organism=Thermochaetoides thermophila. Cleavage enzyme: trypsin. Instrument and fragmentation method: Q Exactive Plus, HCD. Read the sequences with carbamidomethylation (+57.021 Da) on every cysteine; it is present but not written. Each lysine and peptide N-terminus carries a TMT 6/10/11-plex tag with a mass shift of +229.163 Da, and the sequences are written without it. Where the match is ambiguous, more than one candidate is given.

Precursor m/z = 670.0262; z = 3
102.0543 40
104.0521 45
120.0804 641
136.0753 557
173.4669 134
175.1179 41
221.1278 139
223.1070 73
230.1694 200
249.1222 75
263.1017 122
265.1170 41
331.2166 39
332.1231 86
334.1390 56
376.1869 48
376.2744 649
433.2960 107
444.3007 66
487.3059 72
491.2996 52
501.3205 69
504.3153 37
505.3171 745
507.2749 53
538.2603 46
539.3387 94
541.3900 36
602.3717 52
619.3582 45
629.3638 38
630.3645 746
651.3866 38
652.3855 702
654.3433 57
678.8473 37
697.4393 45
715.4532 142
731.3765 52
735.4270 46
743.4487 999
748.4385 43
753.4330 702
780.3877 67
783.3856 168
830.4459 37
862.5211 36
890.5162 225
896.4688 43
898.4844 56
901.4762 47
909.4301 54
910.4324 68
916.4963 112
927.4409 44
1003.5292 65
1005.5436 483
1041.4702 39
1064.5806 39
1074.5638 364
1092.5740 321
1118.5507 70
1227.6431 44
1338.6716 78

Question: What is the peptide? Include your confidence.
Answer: TLGELFDSYTFEK
Estimated probability: 0.99

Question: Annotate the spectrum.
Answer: 102.0543: immonium E; 120.0804: immonium F; 136.0753: immonium Y; 221.1278: internal-TF-CO; 230.1694: tag ion; 249.1222: internal-TF; 263.1017: internal-FD; 265.1170: internal-YT; 331.2166: b_1; 376.1869: internal-LFD; 376.2744: y_1; 444.3007: b_2; 487.3059: y_2-H2O; 501.3205: b_3; 505.3171: y_2; 602.3717: a_4; 630.3645: b_4; 652.3855: y_3; 715.4532: a_5; 735.4270: y_4-H2O; 743.4487: b_5; 753.4330: y_4; 862.5211: a_6; 890.5162: b_6; 898.4844: y_5-H2O; 916.4963: y_5; 1003.5292: y_6; 1005.5436: b_7; 1064.5806: a_8; 1074.5638: b_8-H2O; 1092.5740: b_8; 1118.5507: y_7; 1338.6716: b_10-H2O